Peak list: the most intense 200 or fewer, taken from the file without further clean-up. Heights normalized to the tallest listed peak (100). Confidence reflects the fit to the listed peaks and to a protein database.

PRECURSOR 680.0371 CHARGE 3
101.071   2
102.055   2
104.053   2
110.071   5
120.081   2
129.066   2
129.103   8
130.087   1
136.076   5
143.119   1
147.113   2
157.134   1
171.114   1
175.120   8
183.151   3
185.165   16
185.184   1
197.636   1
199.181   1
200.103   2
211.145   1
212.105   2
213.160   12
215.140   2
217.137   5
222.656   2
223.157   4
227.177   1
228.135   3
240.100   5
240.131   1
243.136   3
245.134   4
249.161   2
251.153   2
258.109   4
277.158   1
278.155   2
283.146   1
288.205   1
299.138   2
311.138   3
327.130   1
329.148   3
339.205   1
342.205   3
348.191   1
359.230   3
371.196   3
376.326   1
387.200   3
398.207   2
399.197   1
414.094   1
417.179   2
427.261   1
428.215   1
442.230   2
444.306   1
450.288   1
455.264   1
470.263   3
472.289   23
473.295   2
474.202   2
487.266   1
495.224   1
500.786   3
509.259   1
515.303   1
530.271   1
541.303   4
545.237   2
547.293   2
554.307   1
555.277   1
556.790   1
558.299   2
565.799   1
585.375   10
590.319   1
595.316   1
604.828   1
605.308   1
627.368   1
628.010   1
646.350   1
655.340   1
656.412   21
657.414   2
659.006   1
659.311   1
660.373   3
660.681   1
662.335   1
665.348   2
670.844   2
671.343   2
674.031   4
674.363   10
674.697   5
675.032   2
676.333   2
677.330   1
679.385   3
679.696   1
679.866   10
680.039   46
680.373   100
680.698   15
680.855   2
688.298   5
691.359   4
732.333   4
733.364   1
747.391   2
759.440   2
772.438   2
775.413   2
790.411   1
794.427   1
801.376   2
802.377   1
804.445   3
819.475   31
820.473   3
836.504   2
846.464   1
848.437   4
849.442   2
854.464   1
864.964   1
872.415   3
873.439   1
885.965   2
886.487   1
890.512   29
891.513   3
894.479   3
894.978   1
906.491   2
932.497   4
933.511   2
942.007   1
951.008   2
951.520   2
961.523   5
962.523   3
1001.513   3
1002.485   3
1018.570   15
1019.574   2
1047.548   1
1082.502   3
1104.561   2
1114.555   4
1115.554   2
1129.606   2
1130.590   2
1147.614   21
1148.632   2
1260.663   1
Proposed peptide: HIEDDRVMLVTLGDLRR
Certainty: 85%
Modified residues: none
Formula: C86H148N28O27S
Matched intensity: 32%
Source protein: NADPH-dependent 2,4-dienoyl-CoA reductase, sulfur reductase (SAMN02745219_01747, A0A1M6GIJ0)
Measured neutral mass: 2037.089 Da
Fragment ions:
- Imm-E, 102.06
- Imm-M, 104.05
- Imm-H, 110.07
- y1, 175.12
- y3++, 222.66
- a2, 223.16
- b2, 251.15
- y3, 444.31
- b4, 495.22
- b9++, 555.28
- b11++, 655.34
- prec-H2O+++, 674.03
- prec-NH3+++, 674.36
- prec-NH3+++ 13C, 674.70
- prec-NH3+++ 13C2, 675.03
- prec+++, 680.04
- prec+++ 13C, 680.37
- y13++, 772.44
- y15-NH3++, 885.97
- y15++, 894.48
- y15++ 13C, 894.98
- b16++, 932.50
- y16-H2O++, 942.01
- y16++, 951.01

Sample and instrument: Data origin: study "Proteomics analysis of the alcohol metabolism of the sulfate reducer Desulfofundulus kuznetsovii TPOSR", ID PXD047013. Species: Desulfofundulus sp. TPOSR. Recorded for this sample: strain: TPOSR (DSM 110707); genome: GCF_011393055.1; material: cells; treatment: lactate (20 mM) as electron donor; time: mid-exponential phase. Digestion protease: trypsin. Mass spectrometer: Orbitrap Exploris 480. Fragmentation method: HCD.